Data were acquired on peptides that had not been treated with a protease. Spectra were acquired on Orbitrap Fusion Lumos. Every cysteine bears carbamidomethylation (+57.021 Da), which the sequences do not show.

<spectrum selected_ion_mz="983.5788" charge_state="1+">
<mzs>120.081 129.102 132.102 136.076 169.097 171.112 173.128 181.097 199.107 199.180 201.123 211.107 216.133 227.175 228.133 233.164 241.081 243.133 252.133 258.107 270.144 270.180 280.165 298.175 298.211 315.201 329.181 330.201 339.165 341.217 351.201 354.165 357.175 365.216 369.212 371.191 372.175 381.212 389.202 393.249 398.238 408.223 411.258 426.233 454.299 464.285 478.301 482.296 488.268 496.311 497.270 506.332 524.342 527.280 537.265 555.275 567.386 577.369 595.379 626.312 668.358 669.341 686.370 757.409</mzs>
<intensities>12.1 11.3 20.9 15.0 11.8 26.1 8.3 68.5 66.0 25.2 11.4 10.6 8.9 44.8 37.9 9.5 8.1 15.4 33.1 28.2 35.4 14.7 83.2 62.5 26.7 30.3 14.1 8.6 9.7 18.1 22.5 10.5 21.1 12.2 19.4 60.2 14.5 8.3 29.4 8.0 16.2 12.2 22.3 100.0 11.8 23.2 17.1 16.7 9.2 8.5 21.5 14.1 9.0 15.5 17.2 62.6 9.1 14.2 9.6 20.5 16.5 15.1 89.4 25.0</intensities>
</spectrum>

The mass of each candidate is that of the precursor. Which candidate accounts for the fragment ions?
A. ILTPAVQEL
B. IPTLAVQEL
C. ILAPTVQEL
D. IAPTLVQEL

(C)

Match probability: 0.99
Peak labels: y1 132.102, a2 199.180, b2 227.175, y2-H2O 243.133, internal APT-H2O 252.133, internal APT 270.144, internal PTV-H2O 280.165, internal PTV 298.175, b3 298.211, internal TVQ 329.181, internal VQE-H2O 339.165, internal VQE 357.175, internal APTV 369.212, y3-H2O 371.191, y3 389.202, internal PTVQ 426.233, b5-H2O 478.301, y4 488.268, b5 496.311, internal PTVQE 555.275, a6 567.386, b6-H2O 577.369, b6 595.379, y6-H2O 668.358, y6-NH3 669.341, y6 686.370, y7 757.409